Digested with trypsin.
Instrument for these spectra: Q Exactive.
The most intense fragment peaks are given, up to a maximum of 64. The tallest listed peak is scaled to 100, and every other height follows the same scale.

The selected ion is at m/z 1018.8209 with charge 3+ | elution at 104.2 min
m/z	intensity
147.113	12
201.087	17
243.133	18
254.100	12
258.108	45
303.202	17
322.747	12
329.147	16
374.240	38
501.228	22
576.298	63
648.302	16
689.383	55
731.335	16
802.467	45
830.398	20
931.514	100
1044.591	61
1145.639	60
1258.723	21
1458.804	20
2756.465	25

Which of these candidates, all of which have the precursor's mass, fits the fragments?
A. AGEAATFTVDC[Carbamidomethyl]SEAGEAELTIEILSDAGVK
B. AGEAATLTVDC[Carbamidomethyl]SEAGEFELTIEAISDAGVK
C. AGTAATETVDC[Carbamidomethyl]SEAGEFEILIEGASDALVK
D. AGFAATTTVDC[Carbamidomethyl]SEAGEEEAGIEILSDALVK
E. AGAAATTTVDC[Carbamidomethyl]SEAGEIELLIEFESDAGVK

Best fit: A
b and y ions matched: 15 for A, 8 for B, 1 for C, 1 for D and 4 for E.

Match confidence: very strong
Fragment annotation: 147.11: y1 | 303.20: y3 | 374.24: y4 | 576.30: y6 | 689.38: y7 | 802.47: y8 | 931.51: y9 | 1044.59: y10 | 1145.64: y11 | 1258.72: y12 | 1458.80: y14 | 258.11: b3 | 329.15: b4 | 501.23: b6 | 648.30: b7 | 731.34: b8-H2O | 830.40: b9-H2O | 201.09: EA internal | 243.13: EL internal